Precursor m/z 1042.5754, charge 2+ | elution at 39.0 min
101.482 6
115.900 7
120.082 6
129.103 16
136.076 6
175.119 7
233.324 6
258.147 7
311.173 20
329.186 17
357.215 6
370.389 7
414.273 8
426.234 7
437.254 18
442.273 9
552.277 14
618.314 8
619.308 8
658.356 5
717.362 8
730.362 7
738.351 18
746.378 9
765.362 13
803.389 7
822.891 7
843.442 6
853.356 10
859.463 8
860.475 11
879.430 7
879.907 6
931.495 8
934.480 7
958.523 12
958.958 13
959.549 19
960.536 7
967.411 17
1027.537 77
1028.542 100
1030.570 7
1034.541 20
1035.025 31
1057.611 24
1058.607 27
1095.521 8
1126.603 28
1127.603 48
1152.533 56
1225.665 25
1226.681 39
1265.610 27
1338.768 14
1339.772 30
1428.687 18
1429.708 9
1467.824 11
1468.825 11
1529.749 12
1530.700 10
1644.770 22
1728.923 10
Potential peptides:
#1 KIDNFQLVVPSTWNLGPR, 0.99
Calculated monoisotopic mass: 2083.1215 Da | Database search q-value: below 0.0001 | From protein: Periplasmic [NiFe] hydrogenase large subunit (C3Y92_13770, A0A4V0YR16) | Neutral mass: 2083.136 Da | Order taken from the database: K1-D3, N4-F5, P10-S11, T12-N14, L15-P17
Annotation:
| m/z | ion |
|---|---|
| 120.082 | imm. F |
| 175.119 | y1 |
| 357.215 | b3 |
| 442.273 | y4 |
| 618.314 | b5 |
| 746.378 | b6 |
| 843.442 | y7 |
| 859.463 | b7 |
| 958.523 | b8 |
| 1027.537 | y9 |
| 1057.611 | b9 |
| 1058.607 | b9 isotope |
| 1126.603 | y10 |
| 1225.665 | y11 |
| 1338.768 | y12 |

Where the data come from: Conditions of this sample: material: cells; genotype: wild type; treatment: electron donor: methanol; dose: 20 mM; medium: sulfate basal medium with cobalt and vitamin B12; time: mid-exponential phase. Protease used: trypsin. Fragmentation was carried out by HCD, with Orbitrap Exploris 480 as the instrument.